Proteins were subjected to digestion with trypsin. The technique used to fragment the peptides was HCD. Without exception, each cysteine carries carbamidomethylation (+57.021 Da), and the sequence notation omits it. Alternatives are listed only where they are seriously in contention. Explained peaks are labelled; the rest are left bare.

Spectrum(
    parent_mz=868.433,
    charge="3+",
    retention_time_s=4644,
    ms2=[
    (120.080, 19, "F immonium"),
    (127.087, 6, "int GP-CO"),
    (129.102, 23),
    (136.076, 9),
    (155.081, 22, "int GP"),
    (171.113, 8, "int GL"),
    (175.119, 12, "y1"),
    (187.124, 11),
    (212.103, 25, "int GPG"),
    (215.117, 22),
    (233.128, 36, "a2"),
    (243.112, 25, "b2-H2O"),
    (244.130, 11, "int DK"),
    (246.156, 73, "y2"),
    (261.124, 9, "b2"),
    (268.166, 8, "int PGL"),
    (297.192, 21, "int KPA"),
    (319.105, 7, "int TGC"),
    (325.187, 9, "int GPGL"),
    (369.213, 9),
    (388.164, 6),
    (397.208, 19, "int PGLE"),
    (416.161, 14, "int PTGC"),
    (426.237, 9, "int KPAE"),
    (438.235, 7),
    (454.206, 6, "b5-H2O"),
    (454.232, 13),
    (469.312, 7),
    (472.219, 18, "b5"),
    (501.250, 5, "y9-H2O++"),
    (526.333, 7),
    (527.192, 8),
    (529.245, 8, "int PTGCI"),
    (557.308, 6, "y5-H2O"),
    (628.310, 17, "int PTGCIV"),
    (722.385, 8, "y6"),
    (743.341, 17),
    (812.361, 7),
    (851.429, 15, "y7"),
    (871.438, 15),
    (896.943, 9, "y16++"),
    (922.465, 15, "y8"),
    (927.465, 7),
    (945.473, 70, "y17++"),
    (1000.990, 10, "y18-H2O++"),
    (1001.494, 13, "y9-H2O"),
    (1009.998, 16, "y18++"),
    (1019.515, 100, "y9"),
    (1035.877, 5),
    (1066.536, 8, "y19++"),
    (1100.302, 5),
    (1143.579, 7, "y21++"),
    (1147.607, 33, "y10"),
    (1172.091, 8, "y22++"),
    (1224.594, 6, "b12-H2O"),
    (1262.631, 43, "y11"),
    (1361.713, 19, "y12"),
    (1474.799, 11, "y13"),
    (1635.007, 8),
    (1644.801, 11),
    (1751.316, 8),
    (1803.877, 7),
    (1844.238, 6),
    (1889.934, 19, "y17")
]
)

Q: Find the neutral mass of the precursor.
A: That works out to 2602.277 Da: (m/z − 1.00728) × 3.

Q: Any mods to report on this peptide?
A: Yes, namely acetylation on the N-terminus.

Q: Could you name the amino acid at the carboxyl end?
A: Residue: arginine (R).

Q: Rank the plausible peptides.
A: [Acetyl]-AFGPGLEPTGCIVDKPAEFTIDAR (confident, 99%)

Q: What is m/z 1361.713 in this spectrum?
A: The ion y12 gives the peak at m/z 1361.713; it corresponds to the last 12 residues (VDKPAEFTIDAR), charge 1+.